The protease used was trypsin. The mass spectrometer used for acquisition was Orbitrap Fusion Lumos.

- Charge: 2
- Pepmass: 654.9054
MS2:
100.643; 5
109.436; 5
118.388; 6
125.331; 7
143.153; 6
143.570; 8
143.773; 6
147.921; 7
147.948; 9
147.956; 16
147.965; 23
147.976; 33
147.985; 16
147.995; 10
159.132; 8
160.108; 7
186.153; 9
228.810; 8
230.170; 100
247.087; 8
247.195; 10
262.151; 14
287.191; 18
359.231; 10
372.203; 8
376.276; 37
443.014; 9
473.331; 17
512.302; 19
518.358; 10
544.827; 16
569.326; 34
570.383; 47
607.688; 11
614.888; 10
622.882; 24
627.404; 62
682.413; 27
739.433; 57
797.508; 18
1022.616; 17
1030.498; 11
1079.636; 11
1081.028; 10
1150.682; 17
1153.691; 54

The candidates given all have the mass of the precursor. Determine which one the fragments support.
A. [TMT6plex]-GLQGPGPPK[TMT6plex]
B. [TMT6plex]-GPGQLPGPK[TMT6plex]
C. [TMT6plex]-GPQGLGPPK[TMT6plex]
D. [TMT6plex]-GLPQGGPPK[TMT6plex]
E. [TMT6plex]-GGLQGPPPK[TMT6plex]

(C)
How many b and y ions does each candidate match? 8 for A, 7 for B, 11 for C, 8 for D and 6 for E.

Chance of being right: 99%
Marked peaks:
230.170,tag ion
627.404,y4+
739.433,b6+
570.383,y3+
376.276,y1+
569.326,b4+
682.413,b5+
512.302,b3+
287.191,b1+
797.508,y6+
1022.616,y8+
473.331,y2+